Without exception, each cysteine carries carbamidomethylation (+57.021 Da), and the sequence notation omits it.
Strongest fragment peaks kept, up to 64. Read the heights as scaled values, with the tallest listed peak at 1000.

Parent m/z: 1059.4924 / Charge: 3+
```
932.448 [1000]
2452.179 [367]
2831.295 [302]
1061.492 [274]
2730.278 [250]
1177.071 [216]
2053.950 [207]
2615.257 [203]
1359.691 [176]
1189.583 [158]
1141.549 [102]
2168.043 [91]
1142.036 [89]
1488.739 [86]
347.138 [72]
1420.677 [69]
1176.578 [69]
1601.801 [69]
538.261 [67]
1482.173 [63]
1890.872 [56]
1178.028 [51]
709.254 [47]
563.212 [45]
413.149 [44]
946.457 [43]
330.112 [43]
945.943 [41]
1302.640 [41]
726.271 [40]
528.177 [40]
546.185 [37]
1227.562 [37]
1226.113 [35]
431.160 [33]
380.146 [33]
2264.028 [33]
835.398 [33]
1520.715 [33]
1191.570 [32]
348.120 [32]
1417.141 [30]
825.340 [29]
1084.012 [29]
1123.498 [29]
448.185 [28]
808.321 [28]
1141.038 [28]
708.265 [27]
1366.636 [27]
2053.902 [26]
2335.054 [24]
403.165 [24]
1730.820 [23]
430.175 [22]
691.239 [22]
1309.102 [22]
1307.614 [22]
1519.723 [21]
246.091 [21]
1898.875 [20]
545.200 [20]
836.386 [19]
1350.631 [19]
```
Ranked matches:
1. TNMTDYVANLYCELEGLKEPPAEYAER: high
Mods: only the fixed ones | Theoretical neutral mass: 3175.4478 Da | Explained intensity: 57% | Bonds covered: 17 of 26 | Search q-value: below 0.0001 | Species: Sordaria macrospora | Observed mass: 3175.455 Da
Peak assignments:
```
932.448 [1000] [y8]
2452.179 [367] [unknown]
2831.295 [302] [unknown]
1061.492 [274] [y9]
2730.278 [250] [unknown]
1177.071 [216] [unknown]
2053.950 [207] [y17]
2615.257 [203] [unknown]
1359.691 [176] [y12]
1189.583 [158] [y10]
1141.549 [102] [unknown]
2168.043 [91] [unknown]
1142.036 [89] [unknown]
1488.739 [86] [y13]
347.138 [72] [b3]
1420.677 [69] [unknown]
1176.578 [69] [y20^2]
1601.801 [69] [y14]
538.261 [67] [y4]
1482.173 [63] [unknown]
1890.872 [56] [y16]
1178.028 [51] [unknown]
709.254 [47] [b6-NH3]
563.212 [45] [b5]
413.149 [44] [unknown]
946.457 [43] [unknown]
330.112 [43] [b3-NH3]
945.943 [41] [y16^2]
1302.640 [41] [unknown]
726.271 [40] [b6]
528.177 [40] [unknown]
546.185 [37] [b5-NH3]
1227.562 [37] [unknown]
1226.113 [35] [y21^2]
431.160 [33] [b4-NH3]
380.146 [33] [int TDY]
2264.028 [33] [y19-NH3]
835.398 [33] [y7]
1520.715 [33] [unknown]
1191.570 [32] [unknown]
348.120 [32] [int MTD]
1417.141 [30] [unknown]
825.340 [29] [b7]
1084.012 [29] [y18^2]
1123.498 [29] [b10]
448.185 [28] [b4]
808.321 [28] [b7-NH3]
1141.038 [28] [y19^2]
708.265 [27] [b6-H2O]
1366.636 [27] [unknown]
2053.902 [26] [unknown]
2335.054 [24] [y20-NH3]
403.165 [24] [int CEL]
1730.820 [23] [unknown]
430.175 [22] [b4-H2O]
691.239 [22] [unknown]
1309.102 [22] [unknown]
1307.614 [22] [y22^2]
1519.723 [21] [unknown]
246.091 [21] [int NM]
1898.875 [20] [unknown]
545.200 [20] [b5-H2O]
836.386 [19] [unknown]
1350.631 [19] [unknown]
```

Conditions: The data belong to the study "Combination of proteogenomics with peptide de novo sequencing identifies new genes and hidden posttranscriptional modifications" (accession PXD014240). Species sampled: Sordaria macrospora. Protease: trypsin.